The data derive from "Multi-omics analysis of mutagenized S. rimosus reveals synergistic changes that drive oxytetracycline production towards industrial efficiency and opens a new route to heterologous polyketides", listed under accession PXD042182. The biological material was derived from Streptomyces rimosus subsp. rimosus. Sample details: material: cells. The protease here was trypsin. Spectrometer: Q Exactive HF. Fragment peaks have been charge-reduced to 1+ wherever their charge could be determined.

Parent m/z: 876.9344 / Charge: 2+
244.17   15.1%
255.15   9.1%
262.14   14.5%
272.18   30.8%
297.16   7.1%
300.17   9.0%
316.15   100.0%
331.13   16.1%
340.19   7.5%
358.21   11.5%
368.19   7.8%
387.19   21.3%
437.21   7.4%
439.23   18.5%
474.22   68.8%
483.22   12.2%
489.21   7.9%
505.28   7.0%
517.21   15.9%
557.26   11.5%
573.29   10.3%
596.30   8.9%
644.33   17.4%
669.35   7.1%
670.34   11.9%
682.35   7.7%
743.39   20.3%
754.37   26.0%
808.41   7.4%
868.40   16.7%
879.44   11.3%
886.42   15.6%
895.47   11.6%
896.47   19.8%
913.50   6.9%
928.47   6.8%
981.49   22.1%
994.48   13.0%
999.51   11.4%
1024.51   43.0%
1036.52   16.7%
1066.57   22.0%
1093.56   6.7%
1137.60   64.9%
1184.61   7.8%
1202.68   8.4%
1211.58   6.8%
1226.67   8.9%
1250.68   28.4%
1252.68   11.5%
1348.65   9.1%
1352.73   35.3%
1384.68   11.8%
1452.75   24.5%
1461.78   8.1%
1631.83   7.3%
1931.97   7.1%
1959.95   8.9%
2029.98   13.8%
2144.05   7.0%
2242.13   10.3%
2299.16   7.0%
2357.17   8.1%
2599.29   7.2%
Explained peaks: {"316.15": "y3", "387.19": "y4", "754.37": "y8", "557.26": "b6", "670.34": "b7", "886.42": "b9", "999.51": "b10", "868.40": "b9-H2O", "981.49": "b10-H2O", "297.16": "int. PQA", "368.19": "int. PQAA", "439.23": "int. PQAAA"}
Proposed peptides:
1. AAADDILDTLPQAAAPAE [90%]
Chemical formula: C75H121N19O29
Theoretical neutral mass: 1751.8578 Da
Error: -2.0 ppm
Matched intensity: 26%
Bond coverage: 6 of 17
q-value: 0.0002
Organism: Streptomyces rimosus
Order not fixed by the main ion series: A1-I6, D8-T9, P11-A14, P16-E18